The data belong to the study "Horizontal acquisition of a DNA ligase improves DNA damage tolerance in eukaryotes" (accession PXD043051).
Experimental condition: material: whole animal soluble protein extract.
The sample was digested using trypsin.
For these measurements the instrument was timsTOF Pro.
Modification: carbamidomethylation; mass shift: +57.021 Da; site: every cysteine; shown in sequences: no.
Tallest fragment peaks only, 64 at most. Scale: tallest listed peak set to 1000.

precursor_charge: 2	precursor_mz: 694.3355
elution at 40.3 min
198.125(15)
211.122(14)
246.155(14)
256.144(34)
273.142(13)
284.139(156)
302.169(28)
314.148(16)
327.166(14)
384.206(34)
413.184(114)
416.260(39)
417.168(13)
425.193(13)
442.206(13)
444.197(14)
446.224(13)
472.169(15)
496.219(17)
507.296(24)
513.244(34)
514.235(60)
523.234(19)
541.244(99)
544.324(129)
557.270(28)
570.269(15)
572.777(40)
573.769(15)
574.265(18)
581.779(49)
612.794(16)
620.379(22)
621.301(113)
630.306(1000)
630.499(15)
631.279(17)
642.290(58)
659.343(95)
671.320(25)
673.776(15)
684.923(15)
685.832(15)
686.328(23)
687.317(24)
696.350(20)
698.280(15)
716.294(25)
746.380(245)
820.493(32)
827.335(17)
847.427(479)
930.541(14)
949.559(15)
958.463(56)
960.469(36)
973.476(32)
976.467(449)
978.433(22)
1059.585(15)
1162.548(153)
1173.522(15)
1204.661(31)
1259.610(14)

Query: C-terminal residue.
R, arginine.

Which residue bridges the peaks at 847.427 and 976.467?
The gap comes to 129.040. The residue that fits is glutamate (E), residue mass 129.043.

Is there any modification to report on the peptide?
Modifications to report: none.

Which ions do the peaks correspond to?
246.155 -> y2+ +AR, 416.260 -> y4+ +GL, 544.324 -> y5+ +Q, 659.343 -> y6+ +D, 746.380 -> y7+ +S, 847.427 -> y8+ +T, 976.467 -> y9+ +E, 1162.548 -> y10+ +W, 581.779 -> y10++, 1259.610 -> y11+ +P, 630.306 -> y11++, 541.244 -> b5+, 642.290 -> b6+ +T, 958.463 -> y9-H2O+, 572.777 -> y10-H2O++, 621.301 -> y11-H2O++, 523.234 -> b5-H2O+, 198.125 -> a3+, 513.244 -> a5+, 685.832 -> precursor-NH3++, 256.144 -> internal-PW-CO, 284.139 -> internal-PW, 413.184 -> internal-PWE, 716.294 -> internal-PWETSD, 686.328 -> precursor-NH3++ 13C

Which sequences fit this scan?
GAPWETSDQGLAR, confident, 99%

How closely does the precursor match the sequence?
The deviation from the calculated m/z of 694.3337 is +2.6 ppm.

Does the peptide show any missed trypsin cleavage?
No.

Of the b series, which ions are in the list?
b5 and b6.